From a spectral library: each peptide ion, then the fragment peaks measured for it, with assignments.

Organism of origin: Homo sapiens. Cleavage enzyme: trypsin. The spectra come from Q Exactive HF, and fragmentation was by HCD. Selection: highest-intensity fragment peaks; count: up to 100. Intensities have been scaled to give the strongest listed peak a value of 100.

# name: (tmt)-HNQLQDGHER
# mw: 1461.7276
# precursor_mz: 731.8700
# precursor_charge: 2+
# MZ  rel_int  ion
110.0716  53  Imm-H
110.6562  10
112.0872  27  Imm-R-NH3
115.0868  9
120.0950  25
120.1959  9
120.6219  8
122.0846  15
124.9213  14
133.9411  9
156.1203  9
158.0923  12  y1-NH3
160.3105  8
163.1619  14
167.1038  22
173.1500  12
175.1189  50  y1
176.1662  26
185.1272  76
188.1664  13
195.0876  15
199.1290  14
201.0981  12
202.1389  31
203.1177  10
208.9898  54
208.9961  36
213.0871  14
229.1671  9
230.1701  81  cleaved tag
230.1766  63
235.7983  10
240.0979  19
247.1968  13
258.1086  8
287.1919  11
287.5211  10
308.6808  10
330.2399  31
332.1993  9
358.2349  38
367.2298  12  b1
380.2374  22
387.2560  13
434.1732  10
442.2279  17
481.2732  10  b2
486.2939  33
488.2982  19
496.3493  10
497.2359  11
498.2413  83  y4
503.7638  10
522.2438  11
554.4039  10
571.2722  14
609.3315  12  b3
614.3511  16
616.3564  16
620.8242  13
655.8363  11
656.3387  32
657.3912  13
698.3593  17
698.8601  20
699.3607  44
699.8641  48
722.4131  11  b4
723.3608  11  prec-NH3^2+
742.4073  18
743.4134  22
965.4987  17  b6
1040.4878  14
1043.8523  9
1096.5123  15  y9
1152.5275  14
1221.5604  12
1237.5780  21
1238.5823  54
1239.5834  100
1307.6172  11
1327.3665  10
1349.7876  10
1503.0293  12
END
Probability correct: 98%